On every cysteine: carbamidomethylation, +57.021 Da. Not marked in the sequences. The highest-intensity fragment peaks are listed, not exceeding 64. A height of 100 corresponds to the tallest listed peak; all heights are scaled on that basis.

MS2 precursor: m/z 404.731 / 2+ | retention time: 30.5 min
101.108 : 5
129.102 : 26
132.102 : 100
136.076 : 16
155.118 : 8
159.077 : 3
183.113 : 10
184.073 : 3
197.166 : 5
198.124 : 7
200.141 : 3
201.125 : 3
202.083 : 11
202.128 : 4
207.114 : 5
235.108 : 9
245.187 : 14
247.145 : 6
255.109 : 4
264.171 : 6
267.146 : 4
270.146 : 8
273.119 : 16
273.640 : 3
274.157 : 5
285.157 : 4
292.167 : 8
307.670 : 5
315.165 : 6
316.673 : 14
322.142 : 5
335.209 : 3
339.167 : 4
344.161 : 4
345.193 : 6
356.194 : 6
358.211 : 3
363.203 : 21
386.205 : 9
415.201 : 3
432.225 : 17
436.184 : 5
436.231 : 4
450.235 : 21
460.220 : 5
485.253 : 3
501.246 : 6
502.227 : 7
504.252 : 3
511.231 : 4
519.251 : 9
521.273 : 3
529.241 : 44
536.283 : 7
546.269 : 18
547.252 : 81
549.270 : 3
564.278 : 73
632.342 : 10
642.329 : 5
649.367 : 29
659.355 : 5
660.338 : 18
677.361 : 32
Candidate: KYASNLL, high
Mods: none | Calculated mass: 807.4491 Da | Bonds covered: 5 of 6 | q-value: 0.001 | Protein: Segment polarity protein dishevelled homolog DVL-3 (DVL3, Q92997) | Protein positions: 466-472 | Neutral mass: 807.447 Da | Peptide ends: one end was not made by the enzyme | Order not fixed by the main ion series: K1-Y2
Interpreted peaks:
m/z 132.102: y(1) +L
m/z 245.187: y(2) +L
m/z 292.167: b(2) +KY
m/z 363.203: b(3) +A
m/z 450.235: b(4) +S
m/z 564.278: b(5) +N
m/z 677.361: b(6) +L
m/z 274.157: b(2)-H2O
m/z 345.193: b(3)-H2O
m/z 432.225: b(4)-H2O
m/z 546.269: b(5)-H2O
m/z 547.252: b(5)-NH3
m/z 273.640: b(5)-H2O 2+
m/z 659.355: b(6)-H2O
m/z 660.338: b(6)-NH3
m/z 101.108: a(1)
m/z 264.171: a(2)
m/z 335.209: a(3)
m/z 536.283: a(5)
m/z 649.367: a(6)
m/z 159.077: internal AS
m/z 184.073: internal SN-H2O
m/z 202.083: internal SN
m/z 207.114: internal YA-CO
m/z 235.108: internal YA
m/z 255.109: internal ASN-H2O
m/z 273.119: internal ASN
m/z 315.165: internal SNL
m/z 322.142: internal YAS
m/z 386.205: internal ASNL
m/z 436.184: internal YASN
m/z 136.076: immonium Y

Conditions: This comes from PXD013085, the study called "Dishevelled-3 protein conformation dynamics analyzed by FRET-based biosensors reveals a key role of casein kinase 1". The sample derives from Homo sapiens. Sample conditions: strain: HEK293; material: immunoprecipitated FLAG-DVL3 gel band from cells; genotype: FLAG-DVL3 overexpression; extract: in-gel trypsin/chymotrypsin digest, unenriched; method: nanoLC-MS/MS DDA HCD, 65 min gradient. Cleaved with trypsin. Fragmentation used: HCD.